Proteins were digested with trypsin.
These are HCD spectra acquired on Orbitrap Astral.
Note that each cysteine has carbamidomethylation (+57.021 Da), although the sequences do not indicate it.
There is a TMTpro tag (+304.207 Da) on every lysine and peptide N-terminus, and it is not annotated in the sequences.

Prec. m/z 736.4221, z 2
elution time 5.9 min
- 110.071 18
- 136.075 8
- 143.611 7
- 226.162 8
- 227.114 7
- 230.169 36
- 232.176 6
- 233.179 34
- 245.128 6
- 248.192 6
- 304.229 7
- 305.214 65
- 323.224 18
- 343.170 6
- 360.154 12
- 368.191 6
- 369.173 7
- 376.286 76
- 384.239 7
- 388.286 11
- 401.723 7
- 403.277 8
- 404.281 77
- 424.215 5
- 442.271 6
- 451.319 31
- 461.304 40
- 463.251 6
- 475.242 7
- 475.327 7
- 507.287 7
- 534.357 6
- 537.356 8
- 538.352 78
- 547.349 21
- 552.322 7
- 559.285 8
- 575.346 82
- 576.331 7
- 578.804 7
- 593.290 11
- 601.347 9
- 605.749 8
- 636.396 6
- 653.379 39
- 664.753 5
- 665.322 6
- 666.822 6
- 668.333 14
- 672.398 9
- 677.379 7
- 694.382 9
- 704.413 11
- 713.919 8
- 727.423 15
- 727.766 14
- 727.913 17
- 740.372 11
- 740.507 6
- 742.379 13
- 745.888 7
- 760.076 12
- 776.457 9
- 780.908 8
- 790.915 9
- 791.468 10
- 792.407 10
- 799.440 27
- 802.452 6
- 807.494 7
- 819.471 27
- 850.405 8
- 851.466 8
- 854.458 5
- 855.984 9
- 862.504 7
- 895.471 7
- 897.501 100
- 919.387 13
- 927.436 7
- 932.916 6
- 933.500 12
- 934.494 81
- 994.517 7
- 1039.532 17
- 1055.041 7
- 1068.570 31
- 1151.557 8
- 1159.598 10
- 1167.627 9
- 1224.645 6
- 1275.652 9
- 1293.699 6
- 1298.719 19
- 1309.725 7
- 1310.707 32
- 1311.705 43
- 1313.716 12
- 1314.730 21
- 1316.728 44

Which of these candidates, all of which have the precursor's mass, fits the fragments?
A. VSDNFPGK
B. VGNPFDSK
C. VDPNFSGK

B, namely VGNPFDSK.

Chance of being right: 99%
Fragment assignments: 245.128 (PF internal); 305.214 (tag ion); 360.154 (PFD internal); 376.286 (a1); 404.281 (b1); 451.319 (y1); 461.304 (b2); 538.352 (y2); 547.349 (a3); 575.346 (b3); 653.379 (y3); 672.398 (b4); 727.423 (p-H2O^2+); 727.913 (p-NH3^2+); 791.468 (a5); 819.471 (b5); 897.501 (y5); 934.494 (b6); 994.517 (y6-NH3); 1068.570 (y7)